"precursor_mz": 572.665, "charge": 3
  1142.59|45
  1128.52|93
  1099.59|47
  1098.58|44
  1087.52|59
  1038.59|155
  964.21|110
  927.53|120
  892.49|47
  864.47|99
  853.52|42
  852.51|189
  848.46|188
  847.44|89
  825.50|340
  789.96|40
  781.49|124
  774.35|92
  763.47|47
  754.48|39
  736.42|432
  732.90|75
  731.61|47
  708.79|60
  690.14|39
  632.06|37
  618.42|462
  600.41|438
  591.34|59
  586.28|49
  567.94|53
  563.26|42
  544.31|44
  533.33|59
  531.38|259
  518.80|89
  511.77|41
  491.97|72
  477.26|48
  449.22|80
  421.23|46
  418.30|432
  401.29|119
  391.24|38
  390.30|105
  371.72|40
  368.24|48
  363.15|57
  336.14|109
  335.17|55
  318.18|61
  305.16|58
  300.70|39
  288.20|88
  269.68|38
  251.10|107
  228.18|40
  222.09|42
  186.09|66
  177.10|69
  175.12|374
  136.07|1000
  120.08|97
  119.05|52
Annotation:
| m/z | ion |
|---|---|
| 120.08 | Imm-F |
| 136.07 | Imm-Y |
| 175.12 | y(1) |
| 186.09 | int. QG |
| 251.10 | int. SY |
| 288.20 | y(2) |
| 336.14 | int. GFM |
| 390.30 | a(1) |
| 401.29 | y(3) |
| 418.30 | b(1) |
| 449.22 | int. GFML |
| 531.38 | b(2) |
| 600.41 | b(3)-H2O |
| 618.42 | b(3) |
| 736.42 | y(6) |
| 763.47 | b(4)-H2O |
| 781.49 | b(4) |
| 847.44 | y(7)-NH3 |
| 852.51 | b(5) |
| 864.47 | y(7) |
| 1098.58 | y(9) |
Candidate peptides:
1. (tmtpro)-IISYAQGFMLLR, 99%
Molecular formula: C74[13C]7H131N17[15N]2O19S; Theoretical neutral mass: 1714.9765 Da; Share of listed intensity explained: 62%; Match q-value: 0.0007; Species: Homo sapiens; Neutral mass: 1714.973 Da; Order taken from the database: G7-M9

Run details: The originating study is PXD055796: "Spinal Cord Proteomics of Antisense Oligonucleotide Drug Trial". Organism of origin: Homo sapiens. Conditions of this sample: run type: fraction series; material: spinal cord tissue; extract: high-pH reversed-phase peptide fraction; fraction: 54. Peptides were generated by digestion with trypsin. Run on Orbitrap Astral, fragmented with HCD.